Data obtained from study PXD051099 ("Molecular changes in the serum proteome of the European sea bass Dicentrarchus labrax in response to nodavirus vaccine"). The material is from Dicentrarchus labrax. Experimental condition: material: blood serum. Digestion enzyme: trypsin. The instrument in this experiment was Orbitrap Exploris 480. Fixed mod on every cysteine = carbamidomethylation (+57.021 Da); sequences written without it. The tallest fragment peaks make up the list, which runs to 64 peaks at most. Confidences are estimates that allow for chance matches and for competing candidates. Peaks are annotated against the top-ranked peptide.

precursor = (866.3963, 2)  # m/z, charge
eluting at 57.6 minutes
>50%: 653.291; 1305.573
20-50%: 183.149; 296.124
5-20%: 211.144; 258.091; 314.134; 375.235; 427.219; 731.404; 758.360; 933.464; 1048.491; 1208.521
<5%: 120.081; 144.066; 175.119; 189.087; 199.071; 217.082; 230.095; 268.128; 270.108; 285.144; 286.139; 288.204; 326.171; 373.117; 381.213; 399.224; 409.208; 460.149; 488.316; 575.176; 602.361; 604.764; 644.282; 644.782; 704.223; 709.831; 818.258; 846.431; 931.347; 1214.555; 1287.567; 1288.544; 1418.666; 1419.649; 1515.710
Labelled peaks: 175.119 (y1 +R), 288.204 (y2 +I), 375.235 (y3 +S), 488.316 (y4 +I), 602.361 (y5 +N), 731.404 (y6 +E), 846.431 (y7 +D), 933.464 (y8 +S), 1048.491 (y9 +D), 1208.521 (y10 +C), 604.764 (y10²⁺), 1305.573 (y11 +P), 653.291 (y11²⁺), 1418.666 (y12 +L), 709.831 (y12²⁺), 1515.710 (y13 +P), 758.360 (y13²⁺), 217.082 (b2 +DT), 314.134 (b3 +P), 427.219 (b4 +L), 1287.567 (y11-H2O), 1288.544 (y11-NH3), 644.282 (y11-H2O²⁺), 644.782 (y11-NH3²⁺), 199.071 (b2-H2O), 296.124 (b3-H2O), 409.208 (b4-H2O), 189.087 (a2), 286.139 (a3), 399.224 (a4), 183.149 (internal PL-CO), 211.144 (internal PL), 230.095 (internal PC-CO), 258.091 (internal PC), 373.117 (internal PCD), 460.149 (internal PCDS), 575.176 (internal PCDSD), 704.223 (internal PCDSDE)
Call: DTPLPCDSDENISIR (99%)
PTMs: only the fixed ones
Molecular formula: C70H114N20O29S
Monoisotopic mass: 1730.7781 Da
Bonds covered: 13 of 14
Order taken from the database: D1-T2